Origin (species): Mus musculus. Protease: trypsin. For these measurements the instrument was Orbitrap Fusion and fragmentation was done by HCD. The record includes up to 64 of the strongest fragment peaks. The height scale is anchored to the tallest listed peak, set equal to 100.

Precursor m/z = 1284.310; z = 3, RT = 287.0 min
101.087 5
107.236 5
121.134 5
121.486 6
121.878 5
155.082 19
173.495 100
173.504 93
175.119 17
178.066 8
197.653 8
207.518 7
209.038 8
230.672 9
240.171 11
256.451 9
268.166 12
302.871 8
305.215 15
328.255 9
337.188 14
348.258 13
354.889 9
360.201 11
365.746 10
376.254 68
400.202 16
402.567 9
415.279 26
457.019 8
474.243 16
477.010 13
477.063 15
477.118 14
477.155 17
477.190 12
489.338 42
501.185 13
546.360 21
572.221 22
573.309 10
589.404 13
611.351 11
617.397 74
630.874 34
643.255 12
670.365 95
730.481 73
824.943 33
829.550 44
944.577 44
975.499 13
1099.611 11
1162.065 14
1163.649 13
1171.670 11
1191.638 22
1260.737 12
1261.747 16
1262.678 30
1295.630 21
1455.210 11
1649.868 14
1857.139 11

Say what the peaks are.
175.119 = y1+, 360.201 = y3+, 474.243 = y4+, 573.309 = y5+, 670.365 = y6+, 1260.737 = y9+, 630.874 = y9++, 824.943 = y12++, 975.499 = y14++, 376.254 = b1+, 489.338 = b2+, 546.360 = b3+, 617.397 = b4+, 730.481 = b5+, 829.550 = b6+, 944.577 = b7+, 1191.638 = b9+, 1262.678 = b10+, 348.258 = a1+, 589.404 = a4+, 1163.649 = a9+, 155.082 = internal PG, 268.166 = internal PGL, 305.215 = whole tag, 1261.747 = y9+ isotope

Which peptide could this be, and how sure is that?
{"[TMTpro]-ALGALVDSC[Carbamidomethyl]APGLC[Carbamidomethyl]PDWDSWDASK[TMTpro]PVNNAR": "99%"}

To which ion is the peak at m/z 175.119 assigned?
The ion y1+ gives the peak at m/z 175.119; it corresponds to the last residue (R), charge 1+.

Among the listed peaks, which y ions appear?
y1, y3, y4, y5, y6, y9, y12 and y14.

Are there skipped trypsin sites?
No site was missed.